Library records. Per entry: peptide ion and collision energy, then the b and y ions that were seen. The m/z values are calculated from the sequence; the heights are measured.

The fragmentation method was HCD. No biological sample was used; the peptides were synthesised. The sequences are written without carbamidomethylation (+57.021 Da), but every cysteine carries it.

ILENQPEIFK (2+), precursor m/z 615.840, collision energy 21
```text
  moz: 147.113, h: 0.09, label: y1
  moz: 227.175, h: 0.66, label: b2
  moz: 294.181, h: 0.20, label: y2
  moz: 356.218, h: 0.16, label: b3
  moz: 407.265, h: 0.04, label: y3
  moz: 438.235, h: 0.02, label: y7^2
  moz: 470.261, h: 0.08, label: b4
  moz: 502.756, h: 0.20, label: y8^2
  moz: 536.308, h: 0.02, label: y4
  moz: 559.298, h: 0.31, label: y9^2
  moz: 598.320, h: 0.23, label: b5
  moz: 633.361, h: 0.60, label: y5
  moz: 761.419, h: 0.11, label: y6
  moz: 824.415, h: 0.02, label: b7
  moz: 875.462, h: 0.35, label: y7
  moz: 937.499, h: 0.08, label: b8
  moz: 1004.505, h: 1.00, label: y8
  moz: 1084.567, h: 0.04, label: b9
  moz: 1117.589, h: 0.12, label: y9
```

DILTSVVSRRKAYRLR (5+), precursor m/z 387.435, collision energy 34
```text
  moz: 175.119, h: 0.32, label: y1
  moz: 229.118, h: 0.17, label: b2
  moz: 288.203, h: 0.07, label: y2
  moz: 403.753, h: 0.05, label: y6^2
  moz: 435.606, h: 0.07, label: y10^3
  moz: 468.628, h: 0.10, label: y11^3
  moz: 497.639, h: 0.71, label: y12^3
  moz: 531.322, h: 1.00, label: y13^3
```

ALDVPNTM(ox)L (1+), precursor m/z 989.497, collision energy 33
```text
  moz: 185.128, h: 0.10, label: b2
  moz: 279.137, h: 0.14, label: y2
  moz: 300.155, h: 0.52, label: b3
  moz: 380.185, h: 0.32, label: y3
  moz: 399.224, h: 0.04, label: b4
  moz: 494.228, h: 0.08, label: y4
  moz: 496.277, h: 0.01, label: b5
  moz: 591.281, h: 1.00, label: y5
  moz: 690.349, h: 0.04, label: y6
```

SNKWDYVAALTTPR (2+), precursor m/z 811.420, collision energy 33
```text
  moz: 175.119, h: 0.07, label: y1
  moz: 202.082, h: 0.12, label: b2
  moz: 272.172, h: 0.15, label: y2
  moz: 330.177, h: 0.18, label: b3
  moz: 365.216, h: 0.02, label: y7^2
  moz: 373.219, h: 0.09, label: y3
  moz: 474.267, h: 0.15, label: y4
  moz: 516.257, h: 0.30, label: b4
  moz: 587.351, h: 0.17, label: y5
  moz: 631.283, h: 0.16, label: b5
  moz: 658.388, h: 0.29, label: y6
  moz: 710.883, h: 0.17, label: y12^2
  moz: 729.425, h: 0.76, label: y7
  moz: 794.347, h: 0.07, label: b6
  moz: 828.494, h: 0.49, label: y8
  moz: 893.415, h: 0.06, label: b7
  moz: 964.452, h: 0.02, label: b8
  moz: 991.557, h: 0.61, label: y9
  moz: 1035.489, h: 0.02, label: b9
  moz: 1106.584, h: 1.00, label: y10
  moz: 1148.573, h: 0.01, label: b10
  moz: 1249.621, h: 0.03, label: b11
  moz: 1292.663, h: 0.91, label: y11
  moz: 1420.758, h: 0.03, label: y12
```

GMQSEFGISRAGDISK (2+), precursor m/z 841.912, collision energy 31
```text
  moz: 147.113, h: 0.61, label: y1
  moz: 189.069, h: 0.31, label: b2
  moz: 234.145, h: 0.85, label: y2
  moz: 317.128, h: 0.41, label: b3
  moz: 347.229, h: 0.48, label: y3
  moz: 404.160, h: 0.17, label: b4
  moz: 462.256, h: 0.13, label: y4
  moz: 683.852, h: 0.26, label: y13^2
  moz: 747.881, h: 0.24, label: y14^2
  moz: 813.401, h: 0.15, label: y15^2
  moz: 946.532, h: 0.15, label: y9
  moz: 1003.553, h: 0.87, label: y10
  moz: 1093.510, h: 0.13, label: b10
  moz: 1150.621, h: 1.00, label: y11
  moz: 1279.664, h: 0.36, label: y12
  moz: 1336.595, h: 0.76, label: b13
  moz: 1366.696, h: 0.69, label: y13
  moz: 1449.679, h: 0.19, label: b14
  moz: 1536.711, h: 0.12, label: b15
```

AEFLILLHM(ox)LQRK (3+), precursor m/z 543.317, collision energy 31
```text
  moz: 147.113, h: 0.04, label: y1
  moz: 201.087, h: 0.49, label: b2
  moz: 303.214, h: 0.02, label: y2
  moz: 348.155, h: 0.17, label: b3
  moz: 414.729, h: 0.12, label: y6^2
  moz: 431.272, h: 0.03, label: y3
  moz: 461.239, h: 0.07, label: b4
  moz: 471.271, h: 0.14, label: y7^2
  moz: 527.813, h: 0.36, label: y8^2
  moz: 544.357, h: 0.05, label: y4
  moz: 584.355, h: 0.69, label: y9^2
  moz: 640.897, h: 0.46, label: y10^2
  moz: 687.408, h: 0.03, label: b6
  moz: 691.392, h: 0.09, label: y5
  moz: 714.431, h: 1.00, label: y11^2
  moz: 778.953, h: 0.09, label: y12^2
  moz: 828.451, h: 0.14, label: y6
  moz: 941.535, h: 0.08, label: y7
  moz: 1054.619, h: 0.06, label: y8
  moz: 1167.703, h: 0.02, label: y9
```

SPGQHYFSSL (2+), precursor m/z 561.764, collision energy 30
```text
  moz: 110.071, h: 0.11, label: H immonium
  moz: 132.102, h: 0.71, label: y1
  moz: 185.092, h: 0.19, label: b2
  moz: 219.134, h: 1.00, label: y2
  moz: 242.114, h: 0.04, label: b3
  moz: 306.166, h: 0.16, label: y3
  moz: 335.651, h: 0.08, label: b6^2
  moz: 370.172, h: 0.05, label: b4
  moz: 409.185, h: 0.34, label: b7^2
  moz: 452.701, h: 0.25, label: b8^2
  moz: 496.217, h: 0.06, label: b9^2
  moz: 507.231, h: 0.27, label: b5
  moz: 518.248, h: 0.31, label: y9^2
  moz: 616.298, h: 0.02, label: y5
  moz: 670.294, h: 0.45, label: b6
  moz: 753.357, h: 0.09, label: y6
  moz: 817.363, h: 0.56, label: b7
  moz: 881.415, h: 0.01, label: y7
  moz: 904.395, h: 0.45, label: b8
  moz: 938.437, h: 0.20, label: y8
  moz: 991.427, h: 0.25, label: b9
  moz: 1035.489, h: 0.04, label: y9
```

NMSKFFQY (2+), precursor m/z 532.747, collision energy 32
```text
  moz: 182.081, h: 1.00, label: y1
  moz: 246.091, h: 0.36, label: b2
  moz: 310.140, h: 0.16, label: y2
  moz: 333.123, h: 0.07, label: b3
  moz: 378.181, h: 0.02, label: b6^2
  moz: 457.208, h: 0.12, label: y3
  moz: 461.218, h: 0.04, label: b4
  moz: 604.277, h: 0.06, label: y4
  moz: 608.286, h: 0.15, label: b5
  moz: 732.372, h: 0.14, label: y5
  moz: 755.354, h: 0.15, label: b6
  moz: 819.404, h: 0.68, label: y6
  moz: 883.413, h: 0.05, label: b7
  moz: 950.444, h: 0.05, label: y7
```

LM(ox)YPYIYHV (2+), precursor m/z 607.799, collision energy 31
```text
  moz: 118.086, h: 0.01, label: y1
  moz: 255.145, h: 0.59, label: y2
  moz: 261.127, h: 1.00, label: b2
  moz: 396.208, h: 0.14, label: y6^2
  moz: 418.208, h: 0.34, label: y3
  moz: 424.190, h: 0.27, label: b3
  moz: 477.740, h: 0.03, label: y7^2
  moz: 531.293, h: 0.15, label: y4
  moz: 549.260, h: 0.03, label: b8^2
  moz: 684.306, h: 0.03, label: b5
  moz: 694.356, h: 0.13, label: y5
  moz: 791.409, h: 0.75, label: y6
  moz: 797.390, h: 0.03, label: b6
  moz: 954.472, h: 0.51, label: y7
  moz: 1101.507, h: 0.11, label: y8
```

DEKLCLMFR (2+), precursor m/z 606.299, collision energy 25
```text
  moz: 175.119, h: 0.08, label: y1
  moz: 245.077, h: 0.07, label: b2
  moz: 322.187, h: 0.10, label: y2
  moz: 373.172, h: 0.12, label: b3
  moz: 453.228, h: 0.13, label: y3
  moz: 484.264, h: 0.83, label: y7^2
  moz: 486.256, h: 0.29, label: b4
  moz: 548.786, h: 1.00, label: y8^2
  moz: 566.312, h: 0.16, label: y4
  moz: 646.286, h: 0.06, label: b5
  moz: 726.343, h: 0.72, label: y5
  moz: 759.371, h: 0.04, label: b6
  moz: 839.427, h: 0.71, label: y6
  moz: 890.411, h: 0.04, label: b7
  moz: 967.522, h: 0.10, label: y7
  moz: 1037.479, h: 0.03, label: b8
```